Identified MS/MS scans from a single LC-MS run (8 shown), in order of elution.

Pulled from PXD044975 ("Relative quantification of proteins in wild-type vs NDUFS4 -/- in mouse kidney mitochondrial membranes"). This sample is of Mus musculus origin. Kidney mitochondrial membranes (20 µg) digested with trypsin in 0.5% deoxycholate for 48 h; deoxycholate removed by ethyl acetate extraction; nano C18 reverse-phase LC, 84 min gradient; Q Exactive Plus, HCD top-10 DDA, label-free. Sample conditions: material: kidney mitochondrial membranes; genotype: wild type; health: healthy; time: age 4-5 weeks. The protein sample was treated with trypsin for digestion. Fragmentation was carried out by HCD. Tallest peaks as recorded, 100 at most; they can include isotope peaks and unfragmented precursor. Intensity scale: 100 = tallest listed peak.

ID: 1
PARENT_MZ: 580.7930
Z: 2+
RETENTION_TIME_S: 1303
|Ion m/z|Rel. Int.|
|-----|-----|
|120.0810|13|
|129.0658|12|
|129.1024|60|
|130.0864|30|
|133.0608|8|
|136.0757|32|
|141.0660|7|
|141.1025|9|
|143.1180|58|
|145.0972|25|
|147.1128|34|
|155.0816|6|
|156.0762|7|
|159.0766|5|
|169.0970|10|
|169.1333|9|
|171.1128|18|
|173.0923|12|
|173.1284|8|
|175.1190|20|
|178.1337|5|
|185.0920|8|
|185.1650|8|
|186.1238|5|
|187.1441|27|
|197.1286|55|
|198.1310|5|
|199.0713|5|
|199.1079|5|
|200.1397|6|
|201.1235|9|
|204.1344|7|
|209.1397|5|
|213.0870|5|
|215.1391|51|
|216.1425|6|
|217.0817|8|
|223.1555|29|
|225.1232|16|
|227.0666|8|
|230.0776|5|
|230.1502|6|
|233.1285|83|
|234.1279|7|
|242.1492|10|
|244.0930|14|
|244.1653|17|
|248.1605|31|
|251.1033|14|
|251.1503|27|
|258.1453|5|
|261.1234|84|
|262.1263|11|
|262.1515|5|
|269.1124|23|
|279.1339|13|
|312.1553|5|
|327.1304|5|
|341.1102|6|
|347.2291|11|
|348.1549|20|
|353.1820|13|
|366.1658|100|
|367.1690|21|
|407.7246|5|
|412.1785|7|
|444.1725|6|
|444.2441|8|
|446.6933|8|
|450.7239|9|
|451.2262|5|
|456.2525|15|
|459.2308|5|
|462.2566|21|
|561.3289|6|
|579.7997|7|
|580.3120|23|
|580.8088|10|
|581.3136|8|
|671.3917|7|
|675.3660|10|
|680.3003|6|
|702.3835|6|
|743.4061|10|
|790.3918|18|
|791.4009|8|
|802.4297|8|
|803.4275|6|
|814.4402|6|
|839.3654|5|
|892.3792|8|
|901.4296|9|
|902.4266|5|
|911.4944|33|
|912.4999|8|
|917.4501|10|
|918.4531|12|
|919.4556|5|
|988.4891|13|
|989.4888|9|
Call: ELQDNVDVTK
P(correct): 0.99
Runners-up: none
Assignments: y1 at 147.1128; y2 at 248.1605; y3 at 347.2291; y4 at 462.2566; y5 at 561.3289; y6 at 675.3660; y7 at 790.3918; y8 at 918.4531; y1-H2O at 129.1024; y1-NH3 at 130.0864; y2-H2O at 230.1502; y4-H2O at 444.2441; y8-NH3 at 901.4296; y8-H2O²⁺ at 450.7239; b2-H2O at 225.1232; b3-H2O at 353.1820; a2 at 215.1391; a2+i at 216.1425; y8-H2O²⁺+i at 451.2262; y7+i at 791.4009; y8-NH3+i at 902.4266; y8+i at 919.4556

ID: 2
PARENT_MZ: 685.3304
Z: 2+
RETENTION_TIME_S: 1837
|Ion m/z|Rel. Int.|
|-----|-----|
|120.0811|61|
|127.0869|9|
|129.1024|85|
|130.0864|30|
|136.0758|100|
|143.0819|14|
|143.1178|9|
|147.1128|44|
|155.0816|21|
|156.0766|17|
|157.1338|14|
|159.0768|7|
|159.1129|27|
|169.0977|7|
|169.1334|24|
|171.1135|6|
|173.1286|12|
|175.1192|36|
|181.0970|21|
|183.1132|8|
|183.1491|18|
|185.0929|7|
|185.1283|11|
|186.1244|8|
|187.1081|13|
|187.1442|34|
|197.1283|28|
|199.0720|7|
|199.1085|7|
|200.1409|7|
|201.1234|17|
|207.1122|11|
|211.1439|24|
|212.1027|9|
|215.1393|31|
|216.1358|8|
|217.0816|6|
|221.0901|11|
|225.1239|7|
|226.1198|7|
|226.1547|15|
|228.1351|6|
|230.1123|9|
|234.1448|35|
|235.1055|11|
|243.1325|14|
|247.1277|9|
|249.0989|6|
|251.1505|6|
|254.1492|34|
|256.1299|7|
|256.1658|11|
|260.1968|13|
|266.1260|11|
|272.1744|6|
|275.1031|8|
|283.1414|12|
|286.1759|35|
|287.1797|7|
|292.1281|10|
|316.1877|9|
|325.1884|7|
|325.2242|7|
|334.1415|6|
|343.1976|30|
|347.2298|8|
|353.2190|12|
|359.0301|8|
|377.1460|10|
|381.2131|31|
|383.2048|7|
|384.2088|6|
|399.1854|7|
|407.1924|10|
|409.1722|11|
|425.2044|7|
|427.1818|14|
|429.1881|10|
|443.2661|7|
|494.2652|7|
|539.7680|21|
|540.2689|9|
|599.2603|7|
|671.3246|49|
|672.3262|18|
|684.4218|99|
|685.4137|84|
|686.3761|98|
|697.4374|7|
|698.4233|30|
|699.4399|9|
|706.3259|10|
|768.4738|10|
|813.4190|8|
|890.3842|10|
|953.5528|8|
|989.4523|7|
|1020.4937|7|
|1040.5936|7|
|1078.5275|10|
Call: YQHQDFAVFSK
P(correct): 0.99
Runners-up: none
Assignments: y1 at 147.1128; y2 at 234.1448; y3 at 381.2131; y7 at 813.4190; y9 at 1078.5275; y9²⁺ at 539.7680; b2 at 292.1281; b3 at 429.1881; b7 at 890.3842; b8 at 989.4523; y1-H2O at 129.1024; y1-NH3 at 130.0864; y2-H2O at 216.1358; b2-NH3 at 275.1031; internal DFA at 334.1415; immonium F at 120.0811; immonium Y at 136.0758; y9²⁺+i at 540.2689

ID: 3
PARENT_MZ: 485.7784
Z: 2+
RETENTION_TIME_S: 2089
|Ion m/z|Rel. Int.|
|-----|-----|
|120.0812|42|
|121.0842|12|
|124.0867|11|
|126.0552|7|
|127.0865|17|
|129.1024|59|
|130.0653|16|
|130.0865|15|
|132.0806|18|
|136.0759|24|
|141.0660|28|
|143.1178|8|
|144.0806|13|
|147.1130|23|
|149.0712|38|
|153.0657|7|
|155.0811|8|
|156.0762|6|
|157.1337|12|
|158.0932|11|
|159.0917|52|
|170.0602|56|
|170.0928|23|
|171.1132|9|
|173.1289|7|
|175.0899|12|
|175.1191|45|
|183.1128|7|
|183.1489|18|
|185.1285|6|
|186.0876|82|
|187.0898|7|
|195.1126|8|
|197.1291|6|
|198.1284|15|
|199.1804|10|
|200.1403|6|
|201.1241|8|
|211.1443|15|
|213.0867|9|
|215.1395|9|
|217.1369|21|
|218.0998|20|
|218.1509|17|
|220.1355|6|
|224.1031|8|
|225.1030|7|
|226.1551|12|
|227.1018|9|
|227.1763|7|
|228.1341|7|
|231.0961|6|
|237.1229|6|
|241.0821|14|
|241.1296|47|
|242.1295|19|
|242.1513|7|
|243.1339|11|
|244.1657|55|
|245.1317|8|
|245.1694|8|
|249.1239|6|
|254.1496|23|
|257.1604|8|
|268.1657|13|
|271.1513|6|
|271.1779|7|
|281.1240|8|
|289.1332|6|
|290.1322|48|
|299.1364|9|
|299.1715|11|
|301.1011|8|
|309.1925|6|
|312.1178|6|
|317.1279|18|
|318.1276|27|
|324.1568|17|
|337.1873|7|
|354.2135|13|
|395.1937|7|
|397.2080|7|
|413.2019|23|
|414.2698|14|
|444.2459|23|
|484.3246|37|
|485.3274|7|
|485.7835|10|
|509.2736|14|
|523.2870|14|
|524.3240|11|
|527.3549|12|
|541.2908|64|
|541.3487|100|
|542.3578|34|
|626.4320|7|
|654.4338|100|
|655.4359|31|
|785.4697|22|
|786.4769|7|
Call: GGAMLGPLVR
P(correct): 0.90
Runners-up: none
Assignments: y1 at 175.1191; y5 at 541.3487; y5²⁺ at 271.1779; y6 at 654.4338; y7 at 785.4697; b3 at 186.0876; b4 at 317.1279; y2-NH3 at 257.1604; y5-NH3 at 524.3240; a3 at 158.0932; a4 at 289.1332; precursor²⁺ at 485.7835; internal LGP at 268.1657; b3+i at 187.0898; y6+i at 655.4359; y7+i at 786.4769

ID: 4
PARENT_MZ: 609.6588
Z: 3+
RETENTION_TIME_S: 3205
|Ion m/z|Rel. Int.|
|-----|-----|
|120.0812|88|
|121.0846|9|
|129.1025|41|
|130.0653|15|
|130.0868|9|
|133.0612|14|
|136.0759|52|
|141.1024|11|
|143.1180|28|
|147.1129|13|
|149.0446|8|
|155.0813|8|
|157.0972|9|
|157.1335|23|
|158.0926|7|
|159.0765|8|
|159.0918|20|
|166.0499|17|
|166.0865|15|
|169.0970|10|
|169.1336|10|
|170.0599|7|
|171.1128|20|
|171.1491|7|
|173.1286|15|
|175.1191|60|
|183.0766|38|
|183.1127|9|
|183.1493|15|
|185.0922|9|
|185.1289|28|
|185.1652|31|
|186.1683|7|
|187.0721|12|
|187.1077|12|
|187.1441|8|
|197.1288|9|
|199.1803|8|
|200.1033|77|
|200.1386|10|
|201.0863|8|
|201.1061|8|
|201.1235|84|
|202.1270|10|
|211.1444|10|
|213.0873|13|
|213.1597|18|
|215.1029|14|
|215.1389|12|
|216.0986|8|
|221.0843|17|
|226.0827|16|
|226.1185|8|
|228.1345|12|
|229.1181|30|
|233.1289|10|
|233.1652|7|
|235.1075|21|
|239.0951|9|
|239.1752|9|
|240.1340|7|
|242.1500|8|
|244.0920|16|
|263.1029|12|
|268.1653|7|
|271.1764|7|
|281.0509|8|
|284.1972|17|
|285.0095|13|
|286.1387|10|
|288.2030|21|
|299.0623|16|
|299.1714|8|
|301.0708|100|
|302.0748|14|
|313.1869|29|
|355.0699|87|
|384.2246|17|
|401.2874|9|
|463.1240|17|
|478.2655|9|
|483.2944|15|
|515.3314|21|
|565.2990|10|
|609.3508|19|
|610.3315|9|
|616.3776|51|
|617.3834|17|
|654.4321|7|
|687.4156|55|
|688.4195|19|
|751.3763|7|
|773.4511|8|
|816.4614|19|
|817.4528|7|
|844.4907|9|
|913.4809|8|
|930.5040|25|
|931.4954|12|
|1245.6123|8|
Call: AQIAVVDAENEATNLLR
P(correct): 0.99
Runners-up: none
Assignments: y1 at 175.1191; y2 at 288.2030; y3 at 401.2874; y4 at 515.3314; y5 at 616.3776; y6 at 687.4156; y7 at 816.4614; y8 at 930.5040; y11 at 1245.6123; b2 at 200.1033; b3 at 313.1869; b4 at 384.2246; b5 at 483.2944; y1-NH3 at 158.0926; y2-NH3 at 271.1764; y8-NH3 at 913.4809; b2-NH3 at 183.0766; internal IAV at 284.1972; internal VDA at 286.1387; b2+i at 201.1061; y5+i at 617.3834; y6+i at 688.4195

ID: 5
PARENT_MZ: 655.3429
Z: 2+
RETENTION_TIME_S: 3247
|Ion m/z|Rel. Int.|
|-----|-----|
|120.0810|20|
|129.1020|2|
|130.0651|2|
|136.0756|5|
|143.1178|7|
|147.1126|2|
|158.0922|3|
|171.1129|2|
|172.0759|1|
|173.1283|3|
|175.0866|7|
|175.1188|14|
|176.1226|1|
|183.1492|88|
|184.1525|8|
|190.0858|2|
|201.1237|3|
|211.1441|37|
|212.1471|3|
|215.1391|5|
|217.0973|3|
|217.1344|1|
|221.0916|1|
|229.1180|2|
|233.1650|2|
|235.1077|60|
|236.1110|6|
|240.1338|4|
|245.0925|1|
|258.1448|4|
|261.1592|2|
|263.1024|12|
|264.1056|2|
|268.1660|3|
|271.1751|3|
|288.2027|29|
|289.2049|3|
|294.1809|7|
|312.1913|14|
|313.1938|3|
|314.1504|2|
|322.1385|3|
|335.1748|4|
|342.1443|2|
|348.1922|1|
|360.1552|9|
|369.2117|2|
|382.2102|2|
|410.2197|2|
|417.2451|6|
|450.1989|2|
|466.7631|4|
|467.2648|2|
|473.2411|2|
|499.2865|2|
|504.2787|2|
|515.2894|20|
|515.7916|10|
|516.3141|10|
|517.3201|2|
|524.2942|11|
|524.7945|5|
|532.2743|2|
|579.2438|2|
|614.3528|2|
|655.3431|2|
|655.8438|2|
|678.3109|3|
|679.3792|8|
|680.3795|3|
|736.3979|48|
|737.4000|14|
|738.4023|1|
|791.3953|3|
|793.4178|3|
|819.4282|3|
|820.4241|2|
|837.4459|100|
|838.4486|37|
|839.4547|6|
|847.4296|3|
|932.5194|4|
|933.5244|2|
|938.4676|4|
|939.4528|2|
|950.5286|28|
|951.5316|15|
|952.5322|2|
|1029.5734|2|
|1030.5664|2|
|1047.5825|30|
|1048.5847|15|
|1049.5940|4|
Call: DFPLTGYVELR
P(correct): 0.99
Runners-up: none
Assignments: y1 at 175.1188; y2 at 288.2027; y3 at 417.2451; y4 at 516.3141; y5 at 679.3792; y6 at 736.3979; y7 at 837.4459; y8 at 950.5286; y9 at 1047.5825; y9²⁺ at 524.2942; b2 at 263.1024; b3 at 360.1552; b4 at 473.2411; y1-NH3 at 158.0922; y2-NH3 at 271.1751; y4-NH3 at 499.2865; y7-H2O at 819.4282; y7-H2O²⁺ at 410.2197; y8-H2O at 932.5194; y8-H2O²⁺ at 466.7631; y9-H2O at 1029.5734; y9-H2O²⁺ at 515.2894; b2-H2O at 245.0925; b3-H2O at 342.1443; a2 at 235.1077; precursor²⁺ at 655.3431; internal PL-CO at 183.1492; internal VE-CO at 201.1237; internal PL at 211.1441; internal LT at 215.1391; internal GY at 221.0916; internal VE at 229.1180; internal PLT-H2O at 294.1809; internal PLT at 312.1913; internal TGY at 322.1385; internal PLTG at 369.2117; internal PLTGY at 532.2743; immonium F at 120.0810; immonium Y at 136.0756; y1+i at 176.1226; internal PL-CO+i at 184.1525; internal PL+i at 212.1471; a2+i at 236.1110; b2+i at 264.1056; y2+i at 289.2049; internal PLT+i at 313.1938; y8-H2O²⁺+i at 467.2648; y9-H2O²⁺+i at 515.7916; y4+i at 517.3201; y9²⁺+i at 524.7945; precursor²⁺+i at 655.8438; y5+i at 680.3795; y6+i at 737.4000; y6+2i at 738.4023; y7-H2O+i at 820.4241; y7+i at 838.4486; y7+2i at 839.4547; y8-H2O+i at 933.5244; y8+i at 951.5316; y8+2i at 952.5322; y9+i at 1048.5847; y9+2i at 1049.5940

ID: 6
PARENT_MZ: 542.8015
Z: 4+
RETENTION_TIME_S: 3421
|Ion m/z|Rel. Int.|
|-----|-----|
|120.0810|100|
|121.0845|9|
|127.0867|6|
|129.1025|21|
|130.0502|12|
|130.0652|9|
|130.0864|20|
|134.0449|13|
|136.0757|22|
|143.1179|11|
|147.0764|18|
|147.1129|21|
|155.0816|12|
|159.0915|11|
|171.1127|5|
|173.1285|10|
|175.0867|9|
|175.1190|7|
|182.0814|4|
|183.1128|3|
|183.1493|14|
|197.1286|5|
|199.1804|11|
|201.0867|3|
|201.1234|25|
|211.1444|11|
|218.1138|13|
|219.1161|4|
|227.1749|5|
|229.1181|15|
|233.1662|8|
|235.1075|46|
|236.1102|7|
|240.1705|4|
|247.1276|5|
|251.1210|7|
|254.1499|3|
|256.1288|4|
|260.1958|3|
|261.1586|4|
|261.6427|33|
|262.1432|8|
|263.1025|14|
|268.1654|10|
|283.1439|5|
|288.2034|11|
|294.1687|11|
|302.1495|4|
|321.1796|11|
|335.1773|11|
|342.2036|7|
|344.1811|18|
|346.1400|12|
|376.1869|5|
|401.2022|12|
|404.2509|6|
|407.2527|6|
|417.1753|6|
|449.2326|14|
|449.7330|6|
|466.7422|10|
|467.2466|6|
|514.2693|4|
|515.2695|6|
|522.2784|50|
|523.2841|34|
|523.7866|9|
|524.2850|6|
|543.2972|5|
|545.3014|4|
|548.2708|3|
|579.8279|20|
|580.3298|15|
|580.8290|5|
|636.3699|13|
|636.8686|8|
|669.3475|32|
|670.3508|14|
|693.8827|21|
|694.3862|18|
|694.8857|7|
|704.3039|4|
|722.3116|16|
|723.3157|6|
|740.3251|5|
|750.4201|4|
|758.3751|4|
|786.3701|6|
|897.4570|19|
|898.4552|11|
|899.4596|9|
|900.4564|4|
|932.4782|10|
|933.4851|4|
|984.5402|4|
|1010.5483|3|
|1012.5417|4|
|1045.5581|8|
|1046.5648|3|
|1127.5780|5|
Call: RHLDFLDILLGARDESGIK
P(correct): 0.99
Runners-up: none
Assignments: y1 at 147.1129; y2 at 260.1958; y4 at 404.2509; y9 at 932.4782; y9²⁺ at 466.7422; y10 at 1045.5581; y11²⁺ at 579.8279; y12²⁺ at 636.3699; y13²⁺ at 693.8827; y14²⁺ at 750.4201; b2 at 294.1687; b3 at 407.2527; b4 at 522.2784; b4²⁺ at 261.6427; b5 at 669.3475; b5²⁺ at 335.1773; b7 at 897.4570; b7²⁺ at 449.2326; b8 at 1010.5483; y1-H2O at 129.1025; y1-NH3 at 130.0864; internal LG-CO at 143.1179; internal LG at 171.1127; internal IL-CO at 199.1804; internal LD-CO at 201.1234; internal IL at 227.1749; internal LD at 229.1181; internal FL-CO at 233.1662; internal DF-CO at 235.1075; internal FL at 261.1586; internal DF at 263.1025; internal LDI at 342.2036; internal LDF at 376.1869; immonium F at 120.0810; immonium F+i at 121.0845; internal DF-CO+i at 236.1102; b4²⁺+i at 262.1432; b7²⁺+i at 449.7330; y9²⁺+i at 467.2466; b4+i at 523.2841; b4+2i at 524.2850; y11²⁺+i at 580.3298; y11²⁺+2i at 580.8290; y12²⁺+i at 636.8686; b5+i at 670.3508; y13²⁺+i at 694.3862; y13²⁺+2i at 694.8857; b7+i at 898.4552; b7+2i at 899.4596; b7+3i at 900.4564; y9+i at 933.4851; y10+i at 1046.5648

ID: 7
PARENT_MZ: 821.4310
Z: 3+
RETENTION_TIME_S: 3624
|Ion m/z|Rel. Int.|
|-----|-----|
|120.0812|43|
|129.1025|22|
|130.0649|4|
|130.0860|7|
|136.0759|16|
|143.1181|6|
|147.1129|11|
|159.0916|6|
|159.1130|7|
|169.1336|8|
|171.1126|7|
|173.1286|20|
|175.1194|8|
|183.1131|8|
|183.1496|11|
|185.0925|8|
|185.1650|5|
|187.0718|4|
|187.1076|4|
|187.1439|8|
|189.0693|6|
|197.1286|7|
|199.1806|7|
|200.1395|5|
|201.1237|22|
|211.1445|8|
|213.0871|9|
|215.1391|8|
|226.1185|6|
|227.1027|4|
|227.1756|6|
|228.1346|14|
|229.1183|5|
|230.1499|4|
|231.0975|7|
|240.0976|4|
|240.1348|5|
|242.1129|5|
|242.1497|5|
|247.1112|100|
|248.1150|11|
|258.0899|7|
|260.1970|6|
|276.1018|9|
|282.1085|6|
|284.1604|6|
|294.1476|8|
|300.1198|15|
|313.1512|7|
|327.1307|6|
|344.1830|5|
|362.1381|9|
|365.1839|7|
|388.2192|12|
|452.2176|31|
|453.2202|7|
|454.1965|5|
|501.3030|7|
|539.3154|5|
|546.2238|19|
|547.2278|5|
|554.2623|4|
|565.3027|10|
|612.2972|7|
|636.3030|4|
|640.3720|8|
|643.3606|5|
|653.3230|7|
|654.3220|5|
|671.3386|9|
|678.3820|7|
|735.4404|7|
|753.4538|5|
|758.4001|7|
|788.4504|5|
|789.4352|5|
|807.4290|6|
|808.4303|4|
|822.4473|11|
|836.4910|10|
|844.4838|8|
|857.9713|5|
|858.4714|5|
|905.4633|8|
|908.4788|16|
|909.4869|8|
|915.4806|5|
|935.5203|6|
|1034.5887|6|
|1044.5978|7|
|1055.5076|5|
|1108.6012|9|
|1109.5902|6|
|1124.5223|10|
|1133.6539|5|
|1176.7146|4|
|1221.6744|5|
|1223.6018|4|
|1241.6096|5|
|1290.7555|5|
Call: LGPSQSTPTGESVISITELISAM[Oxidation]K
P(correct): 0.99
Runners-up: none
Assignments: y1 at 147.1129; y2 at 294.1476; y3 at 365.1839; y4 at 452.2176; y5 at 565.3027; y6 at 678.3820; y7 at 807.4290; y8 at 908.4788; y10 at 1108.6012; y11 at 1221.6744; b2 at 171.1126; b7 at 671.3386; b11 at 1055.5076; b13 at 1241.6096; y1-H2O at 129.1025; y1-NH3 at 130.0860; y2-CH4SO at 230.1499; y4-CH4SO at 388.2192; y5-CH4SO at 501.3030; y8-CH4SO at 844.4838; y10-CH4SO at 1044.5978; b7-H2O at 653.3230; b12-H2O at 1124.5223; b13-H2O at 1223.6018; a2 at 143.1181; y4+i at 453.2202; b7-H2O+i at 654.3220; y7+i at 808.4303; y8+i at 909.4869

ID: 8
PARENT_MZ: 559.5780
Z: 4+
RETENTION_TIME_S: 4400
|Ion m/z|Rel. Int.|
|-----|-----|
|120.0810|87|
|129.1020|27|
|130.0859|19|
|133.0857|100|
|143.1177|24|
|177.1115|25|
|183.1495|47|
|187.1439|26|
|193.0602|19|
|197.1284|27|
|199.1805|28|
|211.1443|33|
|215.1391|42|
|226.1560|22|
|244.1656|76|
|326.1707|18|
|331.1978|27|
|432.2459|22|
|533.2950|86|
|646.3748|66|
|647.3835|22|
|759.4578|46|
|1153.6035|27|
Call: ELTLMALHMIPLILLTTSPK
P(correct): 0.90
Runners-up: none
Assignments: y2 at 244.1656; y3 at 331.1978; y4 at 432.2459; y5 at 533.2950; y6 at 646.3748; y7 at 759.4578; b10 at 1153.6035; y1-H2O at 129.1020; y1-NH3 at 130.0859; y2-H2O at 226.1560; b3-H2O at 326.1707; a2 at 215.1391; internal IP-CO at 183.1495; internal IP at 211.1443; y6+i at 647.3835